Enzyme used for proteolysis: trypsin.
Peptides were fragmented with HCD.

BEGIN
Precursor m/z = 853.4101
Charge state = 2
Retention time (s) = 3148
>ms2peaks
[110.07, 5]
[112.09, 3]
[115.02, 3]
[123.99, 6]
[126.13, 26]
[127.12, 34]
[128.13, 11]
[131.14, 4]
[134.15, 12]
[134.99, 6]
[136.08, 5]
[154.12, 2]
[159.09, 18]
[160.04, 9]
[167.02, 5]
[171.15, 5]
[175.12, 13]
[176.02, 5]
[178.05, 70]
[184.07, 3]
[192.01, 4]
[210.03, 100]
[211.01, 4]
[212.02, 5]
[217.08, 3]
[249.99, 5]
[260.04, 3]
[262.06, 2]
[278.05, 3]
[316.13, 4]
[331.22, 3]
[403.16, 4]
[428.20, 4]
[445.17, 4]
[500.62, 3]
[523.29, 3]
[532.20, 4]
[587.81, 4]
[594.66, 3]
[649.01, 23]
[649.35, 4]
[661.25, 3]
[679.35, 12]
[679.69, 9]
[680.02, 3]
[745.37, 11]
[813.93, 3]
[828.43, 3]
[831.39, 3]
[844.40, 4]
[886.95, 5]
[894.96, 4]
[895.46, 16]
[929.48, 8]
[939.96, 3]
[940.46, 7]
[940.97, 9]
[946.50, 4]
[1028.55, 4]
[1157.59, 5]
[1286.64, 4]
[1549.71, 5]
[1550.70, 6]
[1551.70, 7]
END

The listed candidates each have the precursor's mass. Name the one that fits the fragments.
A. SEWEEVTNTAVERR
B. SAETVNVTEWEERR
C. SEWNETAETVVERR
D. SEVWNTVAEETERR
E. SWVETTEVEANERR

Best fit: A

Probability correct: 0.99
What each peak is:
175.12  y1
331.22  y2
946.50  y8
523.29  y9++
587.81  y10++
745.37  y12++
217.08  b2
403.16  b3
532.20  b4
661.25  b5
828.43  y7-NH3
929.48  y8-NH3
1028.55  y9-NH3
1157.59  y10-NH3
1286.64  y11-NH3
844.40  parent-H2O++
112.09  immonium R-NH3
159.09  immonium W